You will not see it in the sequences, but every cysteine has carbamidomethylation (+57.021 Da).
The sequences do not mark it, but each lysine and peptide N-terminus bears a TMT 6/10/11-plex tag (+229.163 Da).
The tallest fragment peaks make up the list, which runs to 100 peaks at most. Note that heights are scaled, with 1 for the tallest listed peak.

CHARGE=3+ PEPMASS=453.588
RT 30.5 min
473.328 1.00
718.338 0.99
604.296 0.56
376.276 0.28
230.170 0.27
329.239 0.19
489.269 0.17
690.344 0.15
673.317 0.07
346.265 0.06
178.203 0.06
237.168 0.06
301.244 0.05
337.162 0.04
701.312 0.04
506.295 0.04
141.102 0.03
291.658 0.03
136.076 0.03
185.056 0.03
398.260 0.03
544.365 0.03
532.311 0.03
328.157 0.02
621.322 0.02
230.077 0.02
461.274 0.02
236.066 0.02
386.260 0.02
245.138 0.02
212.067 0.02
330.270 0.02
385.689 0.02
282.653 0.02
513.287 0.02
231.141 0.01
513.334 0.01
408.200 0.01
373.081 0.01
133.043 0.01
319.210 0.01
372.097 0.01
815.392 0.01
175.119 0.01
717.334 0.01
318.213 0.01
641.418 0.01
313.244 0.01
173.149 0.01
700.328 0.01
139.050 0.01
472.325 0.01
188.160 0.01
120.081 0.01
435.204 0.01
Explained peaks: y1+ +K 376.276; y2+ +P 473.328; y2++ 237.168; y3+ +A 544.365; y4+ +P 641.418; b1+ +V 329.239; b2+ +C 489.269; b3+ +D 604.296; b4+ +N 718.338; b5+ +P 815.392; b4-H2O+ 700.328; b4-NH3+ 701.312; a1+ 301.244; a2+ 461.274; a4+ 690.344; int. DN 230.077; imm(C(cam)) 133.043; cleaved tag 230.170
Rank 1: VCDNPAPK
Reliability: 99%
Bonds covered: 7 of 7
Protein's organism: Mus musculus

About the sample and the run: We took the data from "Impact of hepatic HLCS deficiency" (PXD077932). The biological source of the sample is Mus musculus. Sample conditions: run type: fraction series; material: liver; genotype: Hlcs floxed; time: 24 h fasted; tmt mix: eGFP-injected control and iCre-injected Hlcs liver knockout; fraction: 13. The protein sample was treated with trypsin for digestion. Run on Orbitrap Fusion Lumos, fragmented with HCD.